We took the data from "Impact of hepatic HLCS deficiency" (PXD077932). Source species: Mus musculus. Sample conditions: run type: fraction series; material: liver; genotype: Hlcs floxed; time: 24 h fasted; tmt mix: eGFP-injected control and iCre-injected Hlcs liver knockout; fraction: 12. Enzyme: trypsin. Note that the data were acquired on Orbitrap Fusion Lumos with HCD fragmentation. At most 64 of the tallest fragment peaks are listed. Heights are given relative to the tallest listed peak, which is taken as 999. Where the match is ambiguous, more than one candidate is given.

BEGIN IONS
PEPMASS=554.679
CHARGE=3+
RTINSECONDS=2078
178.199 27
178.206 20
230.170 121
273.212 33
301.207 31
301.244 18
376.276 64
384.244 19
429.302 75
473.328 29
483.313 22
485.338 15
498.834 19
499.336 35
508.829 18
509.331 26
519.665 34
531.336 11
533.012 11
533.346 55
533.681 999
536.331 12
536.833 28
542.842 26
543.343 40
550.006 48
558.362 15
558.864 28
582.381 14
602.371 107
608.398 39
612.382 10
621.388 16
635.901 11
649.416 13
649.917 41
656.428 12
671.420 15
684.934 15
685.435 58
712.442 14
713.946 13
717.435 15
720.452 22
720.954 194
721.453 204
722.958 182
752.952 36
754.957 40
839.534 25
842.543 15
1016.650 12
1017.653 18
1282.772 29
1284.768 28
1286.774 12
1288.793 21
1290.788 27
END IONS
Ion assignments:
376.276	y1
602.371	y3
1016.650	y5
508.829	y5^2
558.362	y6^2
301.207	b1
384.244	b2-CH4SO
483.313	b3-CH4SO
582.381	b4-CH4SO
273.212	a1
533.346	precursor-CH4SO^3
230.170	intact tag
Proposed peptide: (tmt)-AM(ox)VVGK(tmt)PEK(tmt)
How sure: probable
Theoretical neutral mass: 1661.0154 Da; Taxon: Mus musculus